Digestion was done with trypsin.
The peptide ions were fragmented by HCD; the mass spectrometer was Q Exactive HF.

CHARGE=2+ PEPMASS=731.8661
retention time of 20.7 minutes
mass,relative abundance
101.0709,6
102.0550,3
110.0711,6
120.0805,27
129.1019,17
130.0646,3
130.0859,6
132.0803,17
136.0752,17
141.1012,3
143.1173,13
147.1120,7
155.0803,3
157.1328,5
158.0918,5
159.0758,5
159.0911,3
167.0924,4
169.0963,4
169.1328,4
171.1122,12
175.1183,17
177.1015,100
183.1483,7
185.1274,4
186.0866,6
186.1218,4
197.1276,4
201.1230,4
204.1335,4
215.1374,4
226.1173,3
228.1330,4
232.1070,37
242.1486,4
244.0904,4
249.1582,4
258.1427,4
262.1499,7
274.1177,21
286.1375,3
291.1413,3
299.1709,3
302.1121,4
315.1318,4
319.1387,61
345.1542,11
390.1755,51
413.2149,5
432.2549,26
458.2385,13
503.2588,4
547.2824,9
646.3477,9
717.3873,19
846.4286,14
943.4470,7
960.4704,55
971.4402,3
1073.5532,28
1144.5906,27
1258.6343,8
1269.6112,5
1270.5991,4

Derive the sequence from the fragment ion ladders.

The precursor appears at m/z 731.8661 with charge 2+; its neutral mass is 1461.718 Da.

y series, C-terminal residue first, counted from water plus a proton (19.018):
y1 175.1183: +156.1005 = R
y2 262.1499: +87.0316 = S
y4 432.2549: +170.1050 = perhaps A + V, or G + L/I (order unknown)
y5 547.2824: +115.0275 = D
y6 646.3477: +99.0653 = V
y7 717.3873: +71.0396 = A
y8 846.4286: +129.0413 = E
y9 960.4704: +114.0418 = N
y10 1073.5532: +113.0828 = L/I
y11 1144.5906: +71.0374 = A
y12 1258.6343: +114.0437 = N
Remaining mass between the last y ion and MH+: 204.09 = F with the terminal +57.02

Reading from the N-terminal end, the b series starts at a proton (1.007):
b? 319.1387: +318.1314 = residues not identified by this step
b? 390.1755: +71.0368 = A
b? 503.2588: +113.0833 = L/I

That gives (+57.02)-FNALNEAVD[170.1050 Da]SR; these steps do not settle the rest. L stands for leucine or isoleucine, which have the same mass.

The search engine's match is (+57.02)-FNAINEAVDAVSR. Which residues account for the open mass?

170.1050 Da is AV, whose residues add up to 170.106.
Its calculated mass is 1461.721 Da, and the precursor gives 1461.718.

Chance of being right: 85%
Peaks accounted for: 175.1183 -> y1 +R, 262.1499 -> y2 +S, 432.2549 -> y4 +AV, 547.2824 -> y5 +D, 646.3477 -> y6 +V, 717.3873 -> y7 +A, 846.4286 -> y8 +E, 960.4704 -> y9 +N, 1073.5532 -> y10 +I, 1144.5906 -> y11 +A, 1258.6343 -> y12 +N, 319.1387 -> b2 +(+57.02)-FN, 390.1755 -> b3 +A, 503.2588 -> b4 +I, 158.0918 -> y1-NH3, 943.4470 -> y9-NH3, 302.1121 -> b2-NH3, 1270.5991 -> b12-H2O, 177.1015 -> a1, 291.1413 -> a2, 143.1173 -> internal AV-CO, 157.1328 -> internal AI-CO, 171.1122 -> internal AV, 185.1274 -> internal AI, 186.0866 -> internal NA, 228.1330 -> internal IN, 244.0904 -> internal NE, 258.1427 -> internal AVS, 286.1375 -> internal AVD, 299.1709 -> internal NAI, 413.2149 -> internal NAIN, 102.0550 -> imm. E, 120.0805 -> imm. F